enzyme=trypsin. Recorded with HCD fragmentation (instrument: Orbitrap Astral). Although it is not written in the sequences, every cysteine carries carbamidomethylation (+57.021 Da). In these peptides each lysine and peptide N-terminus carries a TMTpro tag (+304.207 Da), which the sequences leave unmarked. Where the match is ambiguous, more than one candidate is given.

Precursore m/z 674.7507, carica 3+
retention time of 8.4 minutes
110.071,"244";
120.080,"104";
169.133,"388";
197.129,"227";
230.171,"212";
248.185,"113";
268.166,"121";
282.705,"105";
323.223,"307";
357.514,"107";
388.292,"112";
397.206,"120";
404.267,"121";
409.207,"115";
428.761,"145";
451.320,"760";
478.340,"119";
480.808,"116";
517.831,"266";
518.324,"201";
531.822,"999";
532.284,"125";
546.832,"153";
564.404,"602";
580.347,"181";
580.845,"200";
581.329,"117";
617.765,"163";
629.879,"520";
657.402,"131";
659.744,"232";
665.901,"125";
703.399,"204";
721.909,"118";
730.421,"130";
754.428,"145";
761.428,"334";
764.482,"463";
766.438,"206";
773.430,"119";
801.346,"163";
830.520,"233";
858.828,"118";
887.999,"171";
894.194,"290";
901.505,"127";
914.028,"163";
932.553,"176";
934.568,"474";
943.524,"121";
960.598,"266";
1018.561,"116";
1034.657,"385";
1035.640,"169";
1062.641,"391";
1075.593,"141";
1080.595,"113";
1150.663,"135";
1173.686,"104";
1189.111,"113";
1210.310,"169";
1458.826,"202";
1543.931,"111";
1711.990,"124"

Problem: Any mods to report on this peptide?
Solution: No, none to report.

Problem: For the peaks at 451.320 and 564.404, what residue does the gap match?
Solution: A residue mass of 113.084, that of leucine or isoleucine (L/I), matches the observed gap of 113.084.

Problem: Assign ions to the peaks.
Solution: 451.320: y1 +K, 564.404: y2 +L, 282.705: y2^2, 764.482: y4 +AE, 960.598: y6 +PV, 480.808: y6^2, 934.568: b5, 1062.641: b6 +Q, 531.822: b6^2, 580.347: b7^2 +P, 629.879: b8^2 +V, 1458.826: b10 +AE, 665.901: y9-H2O^2, 1543.931: y11-H2O, 657.402: b3-NH3, 169.133: internal PV-CO, 197.129: internal PV, 268.166: internal PVA, 397.206: internal PVAE, 120.080: Imm-F, 580.845: b7^2 isotope

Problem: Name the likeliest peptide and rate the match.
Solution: RNVIFQPVAELK
Confidence in the match: confident

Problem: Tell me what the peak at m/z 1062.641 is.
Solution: m/z 1062.641, ion b6, the first 6 residues (RNVIFQ), charge 1+.

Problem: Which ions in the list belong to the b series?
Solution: b5, b6, b7, b8 and b10.

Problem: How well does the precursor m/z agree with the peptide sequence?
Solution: Calculated m/z: 674.7500; error: +1.0 ppm.